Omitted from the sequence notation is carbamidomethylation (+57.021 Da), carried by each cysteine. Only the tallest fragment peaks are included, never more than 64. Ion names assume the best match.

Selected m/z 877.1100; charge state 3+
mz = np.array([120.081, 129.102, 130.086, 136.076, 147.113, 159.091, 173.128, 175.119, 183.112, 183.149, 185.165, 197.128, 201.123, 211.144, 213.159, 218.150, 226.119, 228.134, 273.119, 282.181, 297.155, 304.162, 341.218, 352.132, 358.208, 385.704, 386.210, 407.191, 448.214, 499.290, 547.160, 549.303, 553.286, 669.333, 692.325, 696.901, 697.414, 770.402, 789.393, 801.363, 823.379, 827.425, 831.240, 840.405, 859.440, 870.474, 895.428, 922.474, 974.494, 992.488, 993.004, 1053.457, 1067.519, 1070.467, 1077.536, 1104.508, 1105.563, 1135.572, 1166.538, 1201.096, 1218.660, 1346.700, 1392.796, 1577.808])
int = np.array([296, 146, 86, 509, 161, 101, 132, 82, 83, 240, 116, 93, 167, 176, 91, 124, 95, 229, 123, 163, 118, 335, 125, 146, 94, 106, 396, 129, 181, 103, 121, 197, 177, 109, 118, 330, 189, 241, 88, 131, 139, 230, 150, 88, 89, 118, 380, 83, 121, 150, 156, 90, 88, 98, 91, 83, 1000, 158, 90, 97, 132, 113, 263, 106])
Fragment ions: 175.119 is y1 +R; 304.162 is y2 +E; 669.333 is y5 +HID; 895.428 is y7 +PE; 448.214 is y7++; 1105.563 is y9 +PL; 553.286 is y9++; 1346.700 is y11 +QL; 228.134 is b2 +LN; 1135.572 is y20-H2O++; 1053.457 is b10-H2O; 1166.538 is b11-H2O; 341.218 is LVQ internal
Proposed peptides: {"LNNDDN[+0.9840]VDGLLVQLPLPEHIDER": 0.30, "LNN[+0.9840]DDNVDGLLVQLPLPEHIDER": 0.30, "LNNDDNVDGLLVQLPLPEHIDER at M+1": 0.20, "LN[+0.9840]NDDNVDGLLVQLPLPEHIDER": 0.05}
Protein's organism: Homo sapiens
Precursor neutral mass: 2628.308 Da

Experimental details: In terms of species, the sample is from Homo sapiens. Proteins were digested with trypsin. Ion dissociation was performed by HCD.